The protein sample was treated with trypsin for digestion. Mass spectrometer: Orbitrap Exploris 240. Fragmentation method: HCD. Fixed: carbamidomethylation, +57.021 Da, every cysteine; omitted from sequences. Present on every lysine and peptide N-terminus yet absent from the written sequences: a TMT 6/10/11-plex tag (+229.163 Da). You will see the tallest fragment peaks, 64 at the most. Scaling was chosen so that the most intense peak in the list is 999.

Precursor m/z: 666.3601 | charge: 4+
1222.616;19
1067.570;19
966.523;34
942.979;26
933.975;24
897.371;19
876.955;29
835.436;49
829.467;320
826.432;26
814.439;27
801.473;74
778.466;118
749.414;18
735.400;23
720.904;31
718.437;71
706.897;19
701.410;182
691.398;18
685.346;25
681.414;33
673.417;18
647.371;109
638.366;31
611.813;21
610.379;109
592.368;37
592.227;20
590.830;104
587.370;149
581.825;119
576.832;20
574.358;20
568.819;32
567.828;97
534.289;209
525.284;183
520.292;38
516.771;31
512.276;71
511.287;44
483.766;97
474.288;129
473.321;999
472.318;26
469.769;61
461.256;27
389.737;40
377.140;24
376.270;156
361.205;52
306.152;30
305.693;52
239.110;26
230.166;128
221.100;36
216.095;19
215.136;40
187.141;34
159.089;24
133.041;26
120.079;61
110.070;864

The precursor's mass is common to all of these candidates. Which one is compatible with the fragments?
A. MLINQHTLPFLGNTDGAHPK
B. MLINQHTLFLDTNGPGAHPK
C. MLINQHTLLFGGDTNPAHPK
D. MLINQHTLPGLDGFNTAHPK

C
b and y ions with a match: 15 for A, 18 for B, 25 for C and 15 for D.

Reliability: almost certain, 99%
Peak identities: 473.321 = y2+ | 110.070 = immonium H | 829.467 = b5+ | 534.289 = b7++ | 525.284 = b7-H2O++ | 701.410 = b4+ | 376.270 = y1+ | 587.370 = b3+ | 474.288 = b2+ | 230.166 = cleaved tag | 581.825 = b8-H2O++ | 778.466 = y5+ | 647.371 = b9++ | 610.379 = y3+ | 590.830 = b8++ | 483.766 = b6++ | 801.473 = a5+ | 120.079 = immonium F | 305.693 = y3++ | 361.205 = b1+ | 835.436 = b13++ | 389.737 = y5++ | 215.136 = int. TL | 592.368 = y3-H2O+ | 221.100 = int. HT-H2O | 187.141 = int. TL-CO | 966.523 = b6+ | 681.414 = y4+ | 720.904 = b10++ | 638.366 = b9-H2O++ | 306.152 = int. PAH | 876.955 = b14-H2O++ | 239.110 = int. HT | 942.979 = b15++ | 826.432 = b13-H2O++ | 685.346 = y11++ | 377.140 = int. FGGD | 933.975 = b15-H2O++ | 611.813 = y10++ | 216.095 = int. TN | 1067.570 = b7+ | 1222.616 = y10+ | 673.417 = a4+ | 749.414 = b11++